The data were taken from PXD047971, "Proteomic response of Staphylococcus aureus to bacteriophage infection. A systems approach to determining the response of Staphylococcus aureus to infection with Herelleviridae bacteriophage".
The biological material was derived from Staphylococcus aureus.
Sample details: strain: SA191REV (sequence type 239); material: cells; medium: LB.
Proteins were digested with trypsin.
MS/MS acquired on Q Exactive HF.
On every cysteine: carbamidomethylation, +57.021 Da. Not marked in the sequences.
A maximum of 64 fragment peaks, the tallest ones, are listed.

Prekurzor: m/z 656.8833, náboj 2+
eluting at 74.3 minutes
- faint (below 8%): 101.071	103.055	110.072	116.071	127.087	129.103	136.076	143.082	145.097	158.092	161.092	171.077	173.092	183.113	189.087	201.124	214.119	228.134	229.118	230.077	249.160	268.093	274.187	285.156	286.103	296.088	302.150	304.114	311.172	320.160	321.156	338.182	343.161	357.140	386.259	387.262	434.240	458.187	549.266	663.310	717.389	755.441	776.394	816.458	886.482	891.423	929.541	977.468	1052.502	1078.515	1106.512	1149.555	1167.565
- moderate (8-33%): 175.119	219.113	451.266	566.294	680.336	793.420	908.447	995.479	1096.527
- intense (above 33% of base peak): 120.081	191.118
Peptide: INGVIVLTEAQR - fairly high
Molecular formula: C57H101N17O18 | Calculated mass: 1311.7510 Da | Precursor error: +0.8 ppm | Explained intensity: 8% | Precursor neutral mass: 1311.752 Da | Order not shown by the fragments: I1-N2, L7-Q11
Peak assignments: imm. Q 101.071, y1-NH3+ 158.092, y1+ 175.119, b2+ 228.134, b3+ 285.156, y6+ 717.389, y7+ 816.458, y8+ 929.541
Probably co-isolated: FATSDLNDLYR (2+), giving b2+ 219.113, b3+ 320.160, y2+ 338.182, y3+ 451.266, y4+ 566.294, y5+ 680.336, y6+ 793.420, y7+ 908.447, y8+ 995.479, y9+ 1096.527, y10+ 1167.565